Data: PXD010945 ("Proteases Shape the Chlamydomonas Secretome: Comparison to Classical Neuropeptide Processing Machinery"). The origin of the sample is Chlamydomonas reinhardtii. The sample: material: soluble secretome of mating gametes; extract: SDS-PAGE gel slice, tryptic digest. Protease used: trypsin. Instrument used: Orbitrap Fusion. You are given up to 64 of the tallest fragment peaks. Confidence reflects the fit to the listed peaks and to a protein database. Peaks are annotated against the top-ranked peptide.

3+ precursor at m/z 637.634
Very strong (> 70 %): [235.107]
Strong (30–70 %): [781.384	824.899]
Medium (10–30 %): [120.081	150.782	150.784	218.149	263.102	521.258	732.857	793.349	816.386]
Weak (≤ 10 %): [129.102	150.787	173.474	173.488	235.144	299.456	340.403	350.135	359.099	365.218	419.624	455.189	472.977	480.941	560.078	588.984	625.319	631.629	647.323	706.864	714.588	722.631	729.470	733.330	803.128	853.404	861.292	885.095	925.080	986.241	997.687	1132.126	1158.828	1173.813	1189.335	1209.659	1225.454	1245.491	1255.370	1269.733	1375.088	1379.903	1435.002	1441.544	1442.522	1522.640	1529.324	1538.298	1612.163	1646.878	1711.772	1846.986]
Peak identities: 218.149 y2 | 365.218 y3 | 732.857 y13²⁺ | 781.384 y14²⁺ | 521.258 y14³⁺ | 824.899 y15²⁺ | 263.102 b2 | 350.135 b3 | 129.102 y1-H2O | 816.386 y15-NH3²⁺ | 235.107 a2 | 631.629 p-H2O³⁺ | 455.189 internal PNQD | 120.081 imm(F)
Peptide call: DFSPNQDKDSANLNFAK, 90%
PTMs: none
Molecular formula: C82H123N23O30
Calculated mass: 1909.8806 Da
Share of listed intensity explained: 43%
Source protein: ATP-dependent Clp protease proteolytic subunit (clpP, P42380)
Location: 159-175
Taxon: Chlamydomonas reinhardtii
Order not fixed by the main ion series: D1-F2, N5-N14, A16-K17